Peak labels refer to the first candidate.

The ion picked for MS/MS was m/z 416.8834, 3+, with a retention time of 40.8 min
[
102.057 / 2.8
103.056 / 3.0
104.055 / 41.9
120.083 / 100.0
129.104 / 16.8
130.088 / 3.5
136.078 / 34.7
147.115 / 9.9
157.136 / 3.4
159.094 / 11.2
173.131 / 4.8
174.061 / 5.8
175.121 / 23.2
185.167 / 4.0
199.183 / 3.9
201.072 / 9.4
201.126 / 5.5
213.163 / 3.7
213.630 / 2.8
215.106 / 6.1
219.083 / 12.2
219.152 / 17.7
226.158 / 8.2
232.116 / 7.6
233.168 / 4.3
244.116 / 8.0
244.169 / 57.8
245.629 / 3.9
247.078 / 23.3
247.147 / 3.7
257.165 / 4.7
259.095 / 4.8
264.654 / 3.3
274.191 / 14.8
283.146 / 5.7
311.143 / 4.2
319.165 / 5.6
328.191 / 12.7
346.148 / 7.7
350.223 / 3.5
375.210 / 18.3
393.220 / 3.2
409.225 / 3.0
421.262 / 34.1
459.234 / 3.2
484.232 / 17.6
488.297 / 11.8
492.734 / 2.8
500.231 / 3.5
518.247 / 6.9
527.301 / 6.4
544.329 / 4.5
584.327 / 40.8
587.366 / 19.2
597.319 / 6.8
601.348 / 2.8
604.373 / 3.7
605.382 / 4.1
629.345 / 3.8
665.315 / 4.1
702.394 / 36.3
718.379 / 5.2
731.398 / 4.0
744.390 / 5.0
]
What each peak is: [(175.121, "y1"), (274.191, "y2"), (421.262, "y3"), (584.327, "y4"), (731.398, "y5"), (257.165, "b3"), (518.247, "b5"), (665.315, "b6"), (500.231, "b5-H2O"), (120.083, "immonium F"), (136.078, "immonium Y")]
Best candidate: AKGC[Carbamidomethyl]TFYFVR
How sure: 0.99
Modified residues: carbamidomethylation on C4 | Error: +13.0 ppm | Explained intensity: 36% | Measured neutral mass: 1247.628 Da | Residues the ladder does not order: A1-G3, C4-T5
Apparently also in the isolation window: MDVIMPK, 2+, precursor 417.22. Ions: y1 147.115, y2 244.169, b2 247.078, b3 346.148, y3 375.210, b4 459.234, y4 488.297, y5 587.366, y6 702.394

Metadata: Experimental condition: material: bacterial cells; medium: meat simulation medium; time: exponential growth phase. Peptides were generated by digestion with trypsin. MS instrument: Q Exactive HF-X | fragmentation: HCD.